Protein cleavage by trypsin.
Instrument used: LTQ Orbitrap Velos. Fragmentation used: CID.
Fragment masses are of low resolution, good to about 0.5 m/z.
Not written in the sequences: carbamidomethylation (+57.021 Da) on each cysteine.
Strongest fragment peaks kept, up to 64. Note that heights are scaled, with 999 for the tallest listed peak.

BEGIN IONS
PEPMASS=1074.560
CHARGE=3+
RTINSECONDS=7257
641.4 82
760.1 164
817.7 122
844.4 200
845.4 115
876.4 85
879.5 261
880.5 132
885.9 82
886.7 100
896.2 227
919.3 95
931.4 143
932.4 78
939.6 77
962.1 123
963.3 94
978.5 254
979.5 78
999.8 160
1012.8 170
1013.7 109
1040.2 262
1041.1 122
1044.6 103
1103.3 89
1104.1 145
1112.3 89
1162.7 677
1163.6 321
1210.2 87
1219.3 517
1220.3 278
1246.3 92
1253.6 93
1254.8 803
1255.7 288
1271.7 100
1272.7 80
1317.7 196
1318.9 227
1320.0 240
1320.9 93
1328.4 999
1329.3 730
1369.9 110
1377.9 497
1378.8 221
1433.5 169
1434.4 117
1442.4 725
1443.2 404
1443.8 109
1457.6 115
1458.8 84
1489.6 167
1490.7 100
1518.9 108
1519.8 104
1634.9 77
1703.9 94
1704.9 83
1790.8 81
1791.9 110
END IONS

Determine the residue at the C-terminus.
Residue: arginine (R).

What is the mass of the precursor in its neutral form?
The neutral mass is 3220.658 Da, from (m/z − 1.00728) × 3.

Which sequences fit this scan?
GPAIEVFALTQAFKDDSNPNKVNLSVGAYR, 99%

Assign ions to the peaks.
* 879.5 = y8
* 978.5 = y9
* 1317.7 = y12
* 1518.9 = y14
* 760.1 = y14^2
* 817.7 = y15^2
* 1012.8 = y18^2
* 1112.3 = y20^2
* 1162.7 = y21^2
* 1219.3 = y22^2
* 1254.8 = y23^2
* 1328.4 = y24^2
* 1377.9 = y25^2
* 1442.4 = y26^2
* 1703.9 = b16
* 1790.8 = b17
* 896.2 = b17^2
* 1369.9 = b26-H2O^2
* 962.1 = y26^3 or b28^3
* 979.5 = y9 isotope
* 1519.8 = y14 isotope
* 1704.9 = b16 isotope
* 1791.9 = b17 isotope

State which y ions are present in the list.
y8, y9, y12, y14, y15, y18, y20, y21, y22, y23, y24, y25 and y26.